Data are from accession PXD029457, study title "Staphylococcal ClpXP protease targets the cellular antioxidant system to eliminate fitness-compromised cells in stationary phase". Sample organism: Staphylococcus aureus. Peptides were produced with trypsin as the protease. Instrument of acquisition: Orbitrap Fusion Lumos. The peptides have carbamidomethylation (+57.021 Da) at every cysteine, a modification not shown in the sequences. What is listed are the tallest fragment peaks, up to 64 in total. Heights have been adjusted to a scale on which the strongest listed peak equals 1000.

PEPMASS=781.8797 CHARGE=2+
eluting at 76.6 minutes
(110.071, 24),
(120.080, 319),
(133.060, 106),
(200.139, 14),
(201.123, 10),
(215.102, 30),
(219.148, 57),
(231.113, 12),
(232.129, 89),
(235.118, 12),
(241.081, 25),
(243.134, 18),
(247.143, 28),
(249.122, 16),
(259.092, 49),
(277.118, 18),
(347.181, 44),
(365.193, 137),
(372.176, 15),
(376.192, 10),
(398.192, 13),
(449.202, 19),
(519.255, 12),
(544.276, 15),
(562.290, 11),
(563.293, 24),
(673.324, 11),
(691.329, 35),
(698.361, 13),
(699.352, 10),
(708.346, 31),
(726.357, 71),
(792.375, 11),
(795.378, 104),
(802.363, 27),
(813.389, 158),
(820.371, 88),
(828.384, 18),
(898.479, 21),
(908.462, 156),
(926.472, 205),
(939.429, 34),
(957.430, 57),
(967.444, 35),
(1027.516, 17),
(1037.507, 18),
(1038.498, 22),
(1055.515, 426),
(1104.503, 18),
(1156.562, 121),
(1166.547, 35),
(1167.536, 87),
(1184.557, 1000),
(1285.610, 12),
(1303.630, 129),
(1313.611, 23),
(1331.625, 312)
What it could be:
1. NIHPTYSLEEFVN [0.99]
Monoisotopic mass: 1561.7413 Da
Precursor error: +2.3 ppm
Share of listed intensity explained: 94%
Bond coverage: 9 of 12
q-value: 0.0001
Protein match: 6-phosphogluconate dehydrogenase, decarboxylating (gnd, Q931R3)
Species: Staphylococcus aureus
Precursor neutral mass: 1561.745 Da
Residues whose order the peaks leave open: N1-H3, P4-T5
Explained peaks:
110.071  immonium H
120.080  immonium F
133.060  y1
200.139  a2
201.123  internal-SL
215.102  y2-NH3
219.148  internal-FV-CO
232.129  y2
235.118  internal-HP
241.081  internal-EE-H2O
243.134  internal-LE
247.143  internal-FV
249.122  internal-EF-CO
259.092  internal-EE
277.118  internal-EF
347.181  b3-H2O
365.193  b3
372.176  internal-LEE
398.192  b7-H2O 2+
449.202  internal-PTYS
519.255  b9-H2O 2+
562.290  internal-PTYSL
563.293  b5
691.329  internal-PTYSLE
698.361  a6
708.346  b6-H2O
726.357  b6
795.378  b7-H2O
813.389  b7
820.371  y7-NH3
898.479  a8
908.462  b8-H2O
926.472  b8
1027.516  a9
1037.507  b9-H2O
1038.498  b9-NH3
1055.515  b9
1156.562  a10
1166.547  b10-H2O
1167.536  b10-NH3
1184.557  b10
1303.630  a11
1313.611  b11-H2O
1331.625  b11